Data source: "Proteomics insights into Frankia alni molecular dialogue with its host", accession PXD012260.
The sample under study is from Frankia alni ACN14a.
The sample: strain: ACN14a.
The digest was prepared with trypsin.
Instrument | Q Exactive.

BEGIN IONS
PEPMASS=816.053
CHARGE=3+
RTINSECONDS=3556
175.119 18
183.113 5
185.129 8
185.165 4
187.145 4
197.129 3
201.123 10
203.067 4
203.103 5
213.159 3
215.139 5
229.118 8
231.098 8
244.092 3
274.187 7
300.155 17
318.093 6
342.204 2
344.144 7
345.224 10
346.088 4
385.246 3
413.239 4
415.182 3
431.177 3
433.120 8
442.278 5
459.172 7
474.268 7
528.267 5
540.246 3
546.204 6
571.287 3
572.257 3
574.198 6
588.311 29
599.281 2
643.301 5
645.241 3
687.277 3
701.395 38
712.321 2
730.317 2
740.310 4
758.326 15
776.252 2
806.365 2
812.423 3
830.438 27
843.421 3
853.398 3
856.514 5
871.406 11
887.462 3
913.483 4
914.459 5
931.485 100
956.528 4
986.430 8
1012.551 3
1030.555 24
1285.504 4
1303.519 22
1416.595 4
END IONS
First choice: LADLDDDIDSDDLVTELNEAVR (99%)
Modifications: none | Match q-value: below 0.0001 | Protein's organism: Frankia alni | Observed mass: 2445.137 Da | Residues whose order the peaks leave open: L1-A2, S10-D12
Peak identities:
| m/z | ion |
|---|---|
| 175.119 | y1 |
| 274.187 | y2 |
| 345.224 | y3 |
| 474.268 | y4 |
| 588.311 | y5 |
| 701.395 | y6 |
| 830.438 | y7 |
| 931.485 | y8 |
| 1030.555 | y9 |
| 185.129 | b2 |
| 300.155 | b3 |
| 413.239 | b4 |
| 528.267 | b5 |
| 758.326 | b7 |
| 871.406 | b8 |
| 986.430 | b9 |
| 1303.519 | b12 |
| 1416.595 | b13 |
| 571.287 | y5-NH3 |
| 812.423 | y7-H2O |
| 913.483 | y8-H2O |
| 914.459 | y8-NH3 |
| 1012.551 | y9-H2O |
| 740.310 | b7-H2O |
| 853.398 | b8-H2O |
| 1285.504 | b12-H2O |
| 385.246 | a4 |
| 183.113 | int. VT-H2O |
| 185.165 | int. LV-CO |
| 201.123 | int. VT |
| 203.067 | int. DS |
| 203.103 | int. TE-CO |
| 213.159 | int. LV |
| 229.118 | int. DL |
| 231.098 | int. TE |
| 244.092 | int. NE |
| 318.093 | int. DSD |
| 344.144 | int. DLD |
| 346.088 | int. DDD |
| 415.182 | int. ADLD |
| 431.177 | int. DIDS |
| 433.120 | int. DSDD |
| 459.172 | int. DLDD |